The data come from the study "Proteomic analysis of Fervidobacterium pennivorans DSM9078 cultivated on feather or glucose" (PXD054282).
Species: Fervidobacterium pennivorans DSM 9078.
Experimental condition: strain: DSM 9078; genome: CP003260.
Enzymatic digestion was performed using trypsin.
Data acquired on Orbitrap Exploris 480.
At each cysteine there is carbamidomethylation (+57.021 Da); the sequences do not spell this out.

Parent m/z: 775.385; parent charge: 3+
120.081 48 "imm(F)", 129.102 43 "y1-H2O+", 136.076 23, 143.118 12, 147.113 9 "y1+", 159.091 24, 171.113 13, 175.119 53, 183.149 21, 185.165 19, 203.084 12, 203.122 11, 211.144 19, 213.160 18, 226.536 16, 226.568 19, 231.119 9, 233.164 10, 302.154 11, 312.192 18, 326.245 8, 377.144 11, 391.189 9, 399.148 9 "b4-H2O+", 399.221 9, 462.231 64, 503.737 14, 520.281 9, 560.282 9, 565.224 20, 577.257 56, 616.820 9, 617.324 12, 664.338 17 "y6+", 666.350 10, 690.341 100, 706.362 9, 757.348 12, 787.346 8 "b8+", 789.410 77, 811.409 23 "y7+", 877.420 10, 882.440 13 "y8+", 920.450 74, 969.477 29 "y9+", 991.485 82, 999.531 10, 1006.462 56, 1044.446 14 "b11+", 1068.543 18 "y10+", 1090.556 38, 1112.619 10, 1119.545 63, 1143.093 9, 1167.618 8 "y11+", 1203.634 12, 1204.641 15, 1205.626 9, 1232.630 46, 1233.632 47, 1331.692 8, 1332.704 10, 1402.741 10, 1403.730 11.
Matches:
* ETADLDAAAEGIVVSAFGFQGQK | 0.90
Mods: none
Calculated monoisotopic mass: 2323.1332 Da
Organism: Fervidobacterium pennivorans
Observed mass: 2323.133 Da
Termini: one end was not made by the enzyme